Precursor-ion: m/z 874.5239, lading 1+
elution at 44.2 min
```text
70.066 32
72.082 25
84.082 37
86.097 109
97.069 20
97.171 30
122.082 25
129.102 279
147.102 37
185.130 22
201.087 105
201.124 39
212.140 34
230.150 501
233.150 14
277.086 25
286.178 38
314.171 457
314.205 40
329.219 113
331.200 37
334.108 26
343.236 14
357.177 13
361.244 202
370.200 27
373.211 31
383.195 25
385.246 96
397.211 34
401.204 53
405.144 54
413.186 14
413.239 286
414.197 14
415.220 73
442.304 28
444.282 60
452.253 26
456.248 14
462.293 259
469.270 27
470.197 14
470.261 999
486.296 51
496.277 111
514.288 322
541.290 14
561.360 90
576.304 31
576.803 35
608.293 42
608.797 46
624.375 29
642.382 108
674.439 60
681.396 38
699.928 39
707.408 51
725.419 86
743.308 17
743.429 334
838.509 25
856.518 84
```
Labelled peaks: y2 at 233.150 | y3 at 361.244 | y4 at 462.293 | y5 at 561.360 | y6 at 674.439 | b2 at 201.087 | b3 at 314.171 | b4 at 413.239 | b5 at 514.288 | b6 at 642.382 | b7 at 743.429 | y3-H2O at 343.236 | y4-H2O at 444.282 | b5-H2O at 496.277 | b6-H2O at 624.375 | b7-H2O at 725.419 | a3 at 286.178 | a4 at 385.246 | a5 at 486.296 | prec-H2O at 856.518 | internal-VT at 201.124 | internal-TK-H2O at 212.140 | internal-TK at 230.150 | internal-IVT at 314.205 | internal-VTK at 329.219 | internal-TKT at 331.200 | internal-IVTK at 442.304 | immonium V at 72.082 | immonium K-NH3 at 84.082 | immonium L/I at 86.097
Rank 1: AEIVTKTI
Chance of being right: 99%
Theoretical neutral mass: 873.5171 Da
Precursor mass error: -0.6 ppm
Explained intensity: 63%
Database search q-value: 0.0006
Stretches of unproven order: A1-E2

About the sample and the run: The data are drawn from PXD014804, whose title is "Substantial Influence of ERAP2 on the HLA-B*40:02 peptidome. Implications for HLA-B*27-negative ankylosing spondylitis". Derived from Homo sapiens. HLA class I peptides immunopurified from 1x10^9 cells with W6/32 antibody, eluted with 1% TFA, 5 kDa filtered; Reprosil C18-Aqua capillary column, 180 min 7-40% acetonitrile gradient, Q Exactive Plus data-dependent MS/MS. The sample: strain: HMy2.C1R transfected with HLA-B*40:02; material: B lymphoblastoid cells; extract: HLA class I-bound peptides (W6/32 immunoaffinity, acid elution). The peptides were not produced by a protease digestion step. The method of fragmentation was HCD.